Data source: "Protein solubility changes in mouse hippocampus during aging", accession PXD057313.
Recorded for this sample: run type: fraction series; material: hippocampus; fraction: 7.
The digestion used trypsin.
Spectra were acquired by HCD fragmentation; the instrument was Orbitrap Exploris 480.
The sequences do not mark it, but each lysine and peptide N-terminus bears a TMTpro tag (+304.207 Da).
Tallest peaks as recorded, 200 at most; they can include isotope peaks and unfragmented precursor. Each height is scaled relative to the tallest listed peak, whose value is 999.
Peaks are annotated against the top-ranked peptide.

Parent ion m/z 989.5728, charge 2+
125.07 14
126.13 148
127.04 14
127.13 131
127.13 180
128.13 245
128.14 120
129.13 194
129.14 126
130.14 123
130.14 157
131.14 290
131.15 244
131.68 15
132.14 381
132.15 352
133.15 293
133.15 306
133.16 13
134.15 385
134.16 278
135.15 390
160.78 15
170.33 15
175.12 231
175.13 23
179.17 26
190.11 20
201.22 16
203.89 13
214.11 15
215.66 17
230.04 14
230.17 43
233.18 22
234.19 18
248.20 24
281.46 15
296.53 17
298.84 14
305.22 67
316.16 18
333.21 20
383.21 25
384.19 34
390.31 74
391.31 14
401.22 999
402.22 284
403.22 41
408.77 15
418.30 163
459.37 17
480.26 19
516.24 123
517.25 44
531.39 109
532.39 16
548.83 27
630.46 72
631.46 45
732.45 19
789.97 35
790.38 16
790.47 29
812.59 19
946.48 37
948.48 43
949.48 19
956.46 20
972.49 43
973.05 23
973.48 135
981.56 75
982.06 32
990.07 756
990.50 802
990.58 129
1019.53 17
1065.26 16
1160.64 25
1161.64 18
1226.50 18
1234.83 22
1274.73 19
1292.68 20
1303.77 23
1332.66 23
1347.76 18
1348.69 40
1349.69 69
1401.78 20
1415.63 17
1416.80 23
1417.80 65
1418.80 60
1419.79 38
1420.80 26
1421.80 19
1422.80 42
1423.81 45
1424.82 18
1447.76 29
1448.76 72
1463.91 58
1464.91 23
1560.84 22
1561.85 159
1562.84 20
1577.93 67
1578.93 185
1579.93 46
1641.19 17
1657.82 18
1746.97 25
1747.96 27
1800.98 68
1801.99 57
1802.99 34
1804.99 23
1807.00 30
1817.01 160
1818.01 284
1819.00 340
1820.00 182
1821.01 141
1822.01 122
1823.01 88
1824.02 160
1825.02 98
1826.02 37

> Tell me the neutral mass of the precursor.
Result 1977.131 Da; calc: (m/z − 1.00728) × 2.

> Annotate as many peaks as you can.
126.13: tag reporter
127.13: tag reporter
127.13: tag reporter
128.13: tag reporter
128.14: tag reporter
129.13: tag reporter
129.14: tag reporter
130.14: tag reporter
130.14: tag reporter
131.14: tag reporter
131.15: tag reporter
132.14: tag reporter
132.15: tag reporter
133.15: tag reporter
133.15: tag reporter
133.16: tag reporter
134.15: tag reporter
134.16: tag reporter
135.15: tag reporter
175.12: y1
305.22: whole tag
383.21: y3-H2O
384.19: y3-NH3
390.31: a1
391.31: a1+i
401.22: y3
402.22: y3+i
403.22: y3+2i
418.30: b1
516.24: y4
517.25: y4+i
531.39: b2
532.39: b2+i
630.46: b3
631.46: b3+i
1348.69: y9
1447.76: y10
1560.84: y11
1577.93: b9

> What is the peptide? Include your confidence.
ILVGNKNDDPER - 0.98

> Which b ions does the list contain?
b1, b2, b3 and b9.